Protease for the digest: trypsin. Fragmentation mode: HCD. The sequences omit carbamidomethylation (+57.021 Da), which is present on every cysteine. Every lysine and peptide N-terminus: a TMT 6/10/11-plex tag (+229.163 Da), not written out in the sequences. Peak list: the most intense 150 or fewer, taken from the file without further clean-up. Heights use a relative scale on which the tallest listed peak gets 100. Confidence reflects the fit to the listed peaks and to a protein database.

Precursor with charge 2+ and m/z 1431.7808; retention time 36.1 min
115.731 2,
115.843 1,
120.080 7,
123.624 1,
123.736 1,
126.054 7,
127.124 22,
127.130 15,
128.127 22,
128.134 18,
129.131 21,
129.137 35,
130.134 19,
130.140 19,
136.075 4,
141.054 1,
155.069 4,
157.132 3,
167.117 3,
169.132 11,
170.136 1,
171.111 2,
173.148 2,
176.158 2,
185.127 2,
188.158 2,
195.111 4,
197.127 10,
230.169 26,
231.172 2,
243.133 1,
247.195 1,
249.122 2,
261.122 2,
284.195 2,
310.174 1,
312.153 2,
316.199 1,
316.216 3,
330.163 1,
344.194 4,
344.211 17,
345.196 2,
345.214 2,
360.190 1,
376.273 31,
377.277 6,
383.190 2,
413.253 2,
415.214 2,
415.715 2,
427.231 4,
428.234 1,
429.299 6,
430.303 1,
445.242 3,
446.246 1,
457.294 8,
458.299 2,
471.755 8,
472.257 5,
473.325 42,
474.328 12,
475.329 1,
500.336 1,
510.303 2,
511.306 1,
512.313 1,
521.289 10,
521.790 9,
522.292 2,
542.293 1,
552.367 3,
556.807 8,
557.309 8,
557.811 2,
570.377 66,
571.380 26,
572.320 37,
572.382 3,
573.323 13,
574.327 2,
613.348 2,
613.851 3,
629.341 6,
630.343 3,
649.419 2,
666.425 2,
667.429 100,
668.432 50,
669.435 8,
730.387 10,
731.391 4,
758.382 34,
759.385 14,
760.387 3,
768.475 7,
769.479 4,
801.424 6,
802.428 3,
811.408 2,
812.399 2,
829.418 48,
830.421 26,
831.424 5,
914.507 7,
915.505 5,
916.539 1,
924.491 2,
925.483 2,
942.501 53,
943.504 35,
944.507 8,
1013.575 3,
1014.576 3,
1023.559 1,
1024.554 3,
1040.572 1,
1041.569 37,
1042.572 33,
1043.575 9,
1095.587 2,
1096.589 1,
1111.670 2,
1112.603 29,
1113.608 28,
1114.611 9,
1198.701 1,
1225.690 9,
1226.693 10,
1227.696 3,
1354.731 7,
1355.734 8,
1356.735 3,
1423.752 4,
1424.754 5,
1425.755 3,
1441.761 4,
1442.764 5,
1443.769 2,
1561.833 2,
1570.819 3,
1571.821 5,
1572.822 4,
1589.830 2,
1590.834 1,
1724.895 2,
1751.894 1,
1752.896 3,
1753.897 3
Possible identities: {"NIDGEALVAIESFYPVFTPPPK": "firm"}
Calculated mass: 2861.5621 Da
Precursor error: -5.2 ppm
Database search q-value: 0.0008
Labelled peaks:
| m/z | ion |
|---|---|
| 120.080 | imm(F) |
| 127.124 | tag reporter |
| 127.130 | tag reporter |
| 128.127 | tag reporter |
| 128.134 | tag reporter |
| 129.131 | tag reporter |
| 129.137 | tag reporter |
| 130.134 | tag reporter |
| 130.140 | tag reporter |
| 136.075 | imm(Y) |
| 157.132 | internal AL-CO |
| 167.117 | internal PP-CO |
| 169.132 | internal PV-CO |
| 170.136 | internal PV-CO M+1 |
| 171.111 | internal VA |
| 185.127 | internal AL |
| 195.111 | internal PP |
| 197.127 | internal PV |
| 230.169 | cleaved tag |
| 231.172 | cleaved tag M+1 |
| 243.133 | internal IE |
| 249.122 | internal FT |
| 261.122 | internal YP |
| 284.195 | internal ALV |
| 312.153 | internal IES-H2O |
| 316.216 | a1 |
| 330.163 | internal IES |
| 344.194 | internal PVF |
| 344.211 | b1 |
| 345.196 | internal PVF M+1 |
| 345.214 | b1 M+1 |
| 360.190 | internal YPV |
| 376.273 | y1 |
| 377.277 | y1 M+1 |
| 429.299 | a2 |
| 430.303 | a2 M+1 |
| 445.242 | internal PVFT |
| 446.246 | internal PVFT M+1 |
| 457.294 | b2 |
| 458.299 | b2 M+1 |
| 473.325 | y2 |
| 474.328 | y2 M+1 |
| 475.329 | y2 M+2 |
| 542.293 | internal PVFTP |
| 552.367 | y3-H2O |
| 570.377 | y3 |
| 571.380 | y3 M+1 |
| 572.320 | b3 |
| 572.382 | y3 M+2 |
| 573.323 | b3 M+1 |
| 574.327 | b3 M+2 |
| 629.341 | b4 |
| 630.343 | b4 M+1 |
| 649.419 | y4-H2O |
| 667.429 | y4 |
| 668.432 | y4 M+1 |
| 669.435 | y4 M+2 |
| 730.387 | a5 |
| 731.391 | a5 M+1 |
| 758.382 | b5 |
| 759.385 | b5 M+1 |
| 760.387 | b5 M+2 |
| 768.475 | y5 |
| 769.479 | y5 M+1 |
| 801.424 | a6 |
| 802.428 | a6 M+1 |
| 811.408 | b6-H2O |
| 812.399 | b6-NH3 |
| 829.418 | b6 |
| 830.421 | b6 M+1 |
| 831.424 | b6 M+2 |
| 914.507 | a7 |
| 915.505 | a7 M+1 |
| 924.491 | b7-H2O |
| 942.501 | b7 |
| 943.504 | b7 M+1 |
| 944.507 | b7 M+2 |
| 1013.575 | a8 |
| 1014.576 | a8 M+1 |
| 1023.559 | b8-H2O |
| 1041.569 | b8 |
| 1042.572 | b8 M+1 |
| 1043.575 | b8 M+2 |
| 1095.587 | b9-NH3 |
| 1096.589 | b9-NH3 M+1 |
| 1111.670 | y8 |
| 1112.603 | b9 |
| 1113.608 | b9 M+1 |
| 1114.611 | b9 M+2 |
| 1225.690 | b10 |
| 1226.693 | b10 M+1 |
| 1227.696 | b10 M+2 |
| 1354.731 | b11 |
| 1355.734 | b11 M+1 |
| 1356.735 | b11 M+2 |
| 1423.752 | b12-H2O |
| 1424.754 | b12-H2O M+1 |
| 1425.755 | b12-H2O M+2 |
| 1441.761 | b12 |
| 1442.764 | b12 M+1 |
| 1443.769 | b12 M+2 |
| 1570.819 | b13-H2O |
| 1571.821 | b13-H2O M+1 |
| 1572.822 | b13-H2O M+2 |
| 1751.894 | b14 |